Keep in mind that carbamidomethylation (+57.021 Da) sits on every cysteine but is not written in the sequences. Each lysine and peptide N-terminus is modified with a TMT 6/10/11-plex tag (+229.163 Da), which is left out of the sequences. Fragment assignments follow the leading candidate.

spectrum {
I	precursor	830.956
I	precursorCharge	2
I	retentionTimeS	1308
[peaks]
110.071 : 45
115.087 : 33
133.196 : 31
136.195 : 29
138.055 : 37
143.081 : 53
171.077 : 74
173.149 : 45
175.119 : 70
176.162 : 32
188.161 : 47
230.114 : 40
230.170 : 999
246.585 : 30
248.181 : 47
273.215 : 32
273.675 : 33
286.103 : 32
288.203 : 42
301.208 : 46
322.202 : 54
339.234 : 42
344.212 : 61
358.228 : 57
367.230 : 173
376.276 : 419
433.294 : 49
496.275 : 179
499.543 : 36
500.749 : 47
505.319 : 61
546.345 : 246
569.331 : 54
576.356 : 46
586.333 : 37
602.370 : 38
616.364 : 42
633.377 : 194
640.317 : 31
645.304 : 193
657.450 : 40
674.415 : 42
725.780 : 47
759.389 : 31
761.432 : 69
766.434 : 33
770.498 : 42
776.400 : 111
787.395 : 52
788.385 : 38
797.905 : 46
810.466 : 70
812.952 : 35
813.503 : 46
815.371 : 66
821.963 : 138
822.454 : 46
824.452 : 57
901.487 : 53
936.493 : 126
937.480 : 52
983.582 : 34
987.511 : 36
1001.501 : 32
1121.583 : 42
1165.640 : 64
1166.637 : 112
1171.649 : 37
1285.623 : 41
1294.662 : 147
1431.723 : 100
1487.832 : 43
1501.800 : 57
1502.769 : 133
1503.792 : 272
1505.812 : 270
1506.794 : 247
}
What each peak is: [(110.071, "H immonium"), (230.170, "whole tag"), (339.234, "a1"), (367.230, "b1"), (376.276, "y1"), (496.275, "b2"), (505.319, "y2"), (576.356, "y3"), (633.377, "y4"), (640.317, "b4"), (761.432, "y5"), (787.395, "b5"), (821.963, "p-H2O²⁺"), (822.454, "p-NH3²⁺"), (1165.640, "y9"), (1285.623, "b10")]
Rank 1: HEGSFIQGAEK
Match confidence: secure, 99%
Other candidates: none
Elemental formula: C68[13C]8H119N17[15N]2O22 | Monoisotopic mass: 1659.8986 Da | Matched intensity: 38% | Backbone bonds with an ion: 9 of 10 | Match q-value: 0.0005 | Protein: Complement component C6 (C6, P13671) | Stretches of unproven order: G3-S4

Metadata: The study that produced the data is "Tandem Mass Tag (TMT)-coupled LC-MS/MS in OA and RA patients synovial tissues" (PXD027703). This one is from Homo sapiens. Recorded for this sample: run type: fraction series; material: synovial tissue; mixed groups: rheumatoid arthritis pools and osteoarthritis pools; extract: high pH reversed-phase peptide fraction. The sample was digested using trypsin. Data were collected with HCD fragmentation on Q Exactive.